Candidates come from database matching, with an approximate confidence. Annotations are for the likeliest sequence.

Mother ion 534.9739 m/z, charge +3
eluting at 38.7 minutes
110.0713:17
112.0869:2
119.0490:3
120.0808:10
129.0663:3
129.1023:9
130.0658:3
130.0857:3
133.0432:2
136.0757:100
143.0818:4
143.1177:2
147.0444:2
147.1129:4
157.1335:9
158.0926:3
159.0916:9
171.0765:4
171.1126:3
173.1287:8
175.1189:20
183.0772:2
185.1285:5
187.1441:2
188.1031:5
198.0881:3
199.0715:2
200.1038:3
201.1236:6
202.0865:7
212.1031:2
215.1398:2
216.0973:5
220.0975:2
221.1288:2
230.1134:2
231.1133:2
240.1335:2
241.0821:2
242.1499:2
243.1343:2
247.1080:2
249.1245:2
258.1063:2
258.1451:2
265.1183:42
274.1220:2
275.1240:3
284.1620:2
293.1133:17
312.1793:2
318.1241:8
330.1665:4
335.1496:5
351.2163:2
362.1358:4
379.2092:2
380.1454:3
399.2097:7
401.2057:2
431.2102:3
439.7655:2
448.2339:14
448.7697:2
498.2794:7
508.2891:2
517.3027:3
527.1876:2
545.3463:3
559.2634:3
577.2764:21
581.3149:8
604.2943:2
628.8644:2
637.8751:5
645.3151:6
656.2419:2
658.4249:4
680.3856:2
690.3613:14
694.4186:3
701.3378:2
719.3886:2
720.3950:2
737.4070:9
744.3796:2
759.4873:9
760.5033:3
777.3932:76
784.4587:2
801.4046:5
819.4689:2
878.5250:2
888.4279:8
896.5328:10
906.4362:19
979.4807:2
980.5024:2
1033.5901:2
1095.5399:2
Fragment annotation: 175.12 = y(1); 545.35 = y(5); 658.42 = y(6); 759.49 = y(7); 896.53 = y(8); 448.77 = y(8) 2+; 1033.59 = y(9); 517.30 = y(9) 2+; 637.88 = y(12) 2+; 694.42 = y(13) 2+; 216.10 = b(2); 158.09 = y(1)-NH3; 878.53 = y(8)-H2O; 439.77 = y(8)-H2O 2+; 508.29 = y(9)-H2O 2+; 628.86 = y(12)-H2O 2+; 198.09 = b(2)-H2O; 199.07 = b(2)-NH3; 690.36 = b(7)-NH3; 188.10 = a(2); 110.07 = imm(H); 112.09 = imm(R-NH3)
Peptide call: NTLGAIHHTIAVTVR
Reliability: firm
Other possibilities: none
Calculated monoisotopic mass: 1601.9002 Da
Share of listed intensity explained: 18%
Protein match: Neuronal cell adhesion molecule (NRCAM, A0A5F9DCZ1)
Protein positions: 344-358
Measured neutral mass: 1601.900 Da

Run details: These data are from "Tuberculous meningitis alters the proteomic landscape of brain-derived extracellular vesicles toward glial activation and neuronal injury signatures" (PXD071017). This one is from Oryctolagus cuniculus. Sample conditions: material: brain-derived extracellular vesicles. enzyme=trypsin. Instrument of acquisition: Orbitrap Exploris 240.